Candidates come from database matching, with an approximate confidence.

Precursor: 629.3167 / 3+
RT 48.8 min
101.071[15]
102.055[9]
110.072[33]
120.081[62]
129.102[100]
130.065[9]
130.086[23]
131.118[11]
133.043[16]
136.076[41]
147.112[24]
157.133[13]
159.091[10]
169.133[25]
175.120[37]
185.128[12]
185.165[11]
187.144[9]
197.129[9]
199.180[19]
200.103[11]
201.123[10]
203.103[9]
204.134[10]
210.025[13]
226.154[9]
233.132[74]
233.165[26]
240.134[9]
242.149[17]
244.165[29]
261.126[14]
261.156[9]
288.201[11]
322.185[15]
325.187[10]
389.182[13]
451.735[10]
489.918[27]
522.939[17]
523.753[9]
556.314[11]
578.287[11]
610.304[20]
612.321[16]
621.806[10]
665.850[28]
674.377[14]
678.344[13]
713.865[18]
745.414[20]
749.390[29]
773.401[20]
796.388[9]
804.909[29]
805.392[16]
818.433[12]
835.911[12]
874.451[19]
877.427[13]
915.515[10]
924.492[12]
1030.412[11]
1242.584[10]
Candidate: M[Oxidation]LQAALSGSHEASGEILR - 0.99
Formula: C78H132N24O28S | Share of listed intensity explained: 33% | Backbone bonds with an ion: 11 of 17 | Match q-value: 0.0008 | Source protein: Elongator complex protein 1 (Elp1, Q7TT37) | Position in protein: 673-690 | Taxon: Mus musculus | Residues whose order the peaks leave open: M1-L2, G8-H10, S13-I16
Annotated peaks:
101.071[15] (imm(Q))
102.055[9] (imm(E))
110.072[33] (imm(H))
120.081[62] (unknown)
129.102[100] (unknown)
130.065[9] (unknown)
130.086[23] (unknown)
131.118[11] (unknown)
133.043[16] (unknown)
136.076[41] (unknown)
147.112[24] (unknown)
157.133[13] (unknown)
159.091[10] (unknown)
169.133[25] (unknown)
175.120[37] (y1)
185.128[12] (unknown)
185.165[11] (unknown)
187.144[9] (unknown)
197.129[9] (b2-CH4SO)
199.180[19] (unknown)
200.103[11] (unknown)
201.123[10] (unknown)
203.103[9] (unknown)
204.134[10] (unknown)
210.025[13] (unknown)
226.154[9] (unknown)
233.132[74] (a2)
233.165[26] (unknown)
240.134[9] (unknown)
242.149[17] (unknown)
244.165[29] (unknown)
261.126[14] (b2)
261.156[9] (unknown)
288.201[11] (y2)
322.185[15] (unknown)
325.187[10] (b3-CH4SO)
389.182[13] (b3)
451.735[10] (unknown)
489.918[27] (unknown)
522.939[17] (unknown)
523.753[9] (unknown)
556.314[11] (unknown)
578.287[11] (y11^2+)
610.304[20] (unknown)
612.321[16] (unknown)
621.806[10] (y12^2+)
665.850[28] (unknown)
674.377[14] (y6)
678.344[13] (y13^2+)
713.865[18] (y14^2+)
745.414[20] (y7)
749.390[29] (y15^2+)
773.401[20] (unknown)
796.388[9] (unknown)
804.909[29] (y16-NH3^2+)
805.392[16] (unknown)
818.433[12] (unknown)
835.911[12] (unknown)
874.451[19] (y8)
877.427[13] (unknown)
915.515[10] (unknown)
924.492[12] (unknown)
1030.412[11] (unknown)
1242.584[10] (y12)

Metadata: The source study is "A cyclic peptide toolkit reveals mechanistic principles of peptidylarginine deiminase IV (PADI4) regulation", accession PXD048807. Biological source: Mus musculus. The sample: strain: E14 mouse embryonic stem cells; material: cell lysate; genotype: stable expression of human PADI4; extract: cyclic peptide pull-down. The protease here was trypsin. The spectra come from Q Exactive, and fragmentation was by HCD.